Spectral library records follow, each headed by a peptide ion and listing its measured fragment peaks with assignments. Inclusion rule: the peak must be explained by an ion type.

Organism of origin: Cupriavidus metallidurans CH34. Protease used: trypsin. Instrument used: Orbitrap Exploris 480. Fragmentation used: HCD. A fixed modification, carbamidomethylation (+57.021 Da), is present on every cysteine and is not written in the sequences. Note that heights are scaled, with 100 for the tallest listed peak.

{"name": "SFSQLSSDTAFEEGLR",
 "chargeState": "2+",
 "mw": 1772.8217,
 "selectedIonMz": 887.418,
 "masses": [175.119,207.112,235.107,345.223,432.187,450.198,603.307,750.378,821.414,922.462,1037.494,1124.526,1211.553,1324.642,1539.729],
 "heights": [17,44,33,13,10,8,14,13,15,24,15,38,100,40,9],
 "ion": ["y1","a2","b2","y3","b4-18","b4","y5","y6","y7","y8","y9","y10","y11","y12","y14"]}
ID confidence: 99%

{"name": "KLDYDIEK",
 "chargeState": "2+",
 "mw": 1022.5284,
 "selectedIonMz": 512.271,
 "masses": [129.102,130.086,136.075,147.113,242.187,258.144,276.155,357.213,389.240,394.124,503.761,504.265,507.207,635.300,667.330,782.356,895.444],
 "heights": [100,18,24,28,4,12,10,3,6,10,4,5,8,7,7,14,13],
 "ion": ["y1-18","y1-17","immonium Y","y1","b2","y2-18","y2","b3","y3","internal-DYD","prec-17^2+","y4","internal-LDYD","b5","y5","y6","y7"]}
ID confidence: 99%